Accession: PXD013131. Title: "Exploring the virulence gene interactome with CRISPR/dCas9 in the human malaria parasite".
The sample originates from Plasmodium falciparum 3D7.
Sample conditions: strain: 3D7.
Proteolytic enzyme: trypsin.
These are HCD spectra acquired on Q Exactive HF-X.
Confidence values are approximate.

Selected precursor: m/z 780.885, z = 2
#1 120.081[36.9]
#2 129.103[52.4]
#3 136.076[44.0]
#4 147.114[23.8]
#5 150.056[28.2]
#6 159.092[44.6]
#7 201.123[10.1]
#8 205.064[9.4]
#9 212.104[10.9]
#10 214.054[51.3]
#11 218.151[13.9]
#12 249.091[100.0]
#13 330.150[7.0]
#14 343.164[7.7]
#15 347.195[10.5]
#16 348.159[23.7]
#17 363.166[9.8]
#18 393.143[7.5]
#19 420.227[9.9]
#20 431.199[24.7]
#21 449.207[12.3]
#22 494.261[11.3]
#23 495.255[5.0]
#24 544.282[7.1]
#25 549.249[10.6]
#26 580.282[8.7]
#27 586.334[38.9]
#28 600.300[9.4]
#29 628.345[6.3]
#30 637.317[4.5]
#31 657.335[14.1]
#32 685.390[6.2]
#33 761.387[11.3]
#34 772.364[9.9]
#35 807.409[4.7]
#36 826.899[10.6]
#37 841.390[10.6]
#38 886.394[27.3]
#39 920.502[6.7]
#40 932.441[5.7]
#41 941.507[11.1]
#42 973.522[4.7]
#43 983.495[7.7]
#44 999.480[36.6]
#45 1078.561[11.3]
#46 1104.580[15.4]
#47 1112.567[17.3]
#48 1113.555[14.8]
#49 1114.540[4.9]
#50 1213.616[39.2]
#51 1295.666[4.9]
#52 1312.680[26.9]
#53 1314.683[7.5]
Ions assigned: 147.114: y1, 218.151: y2, 347.195: y3, 494.261: y4, 657.335: y5, 772.364: y6, 886.394: y7, 999.480: y8, 1112.567: y9, 1213.616: y10, 1312.680: y11, 249.091: b2, 348.159: b3, 449.207: b4, 129.103: y1-18, 201.123: y2-17, 1295.666: y11-17, 330.150: b3-18, 431.199: b4-18, 544.282: b5-18, 343.164: IND internal, 393.143: NDY internal, 120.081: imm. F, 136.076: imm. Y
ID: TM[+15.9949]VTIINDYFEAK
Confidence in the match: 99%
Other candidates: nothing close
Modifications: oxidation on M2
Elemental formula: C70H109N15O23S
Calculated mass: 1559.7541 Da
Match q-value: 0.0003
Protein match: Rhoptry-associated protein 1 (PF3D7_1410400, Q8ILZ1)
Residues: 689-701
Precursor neutral mass: 1559.755 Da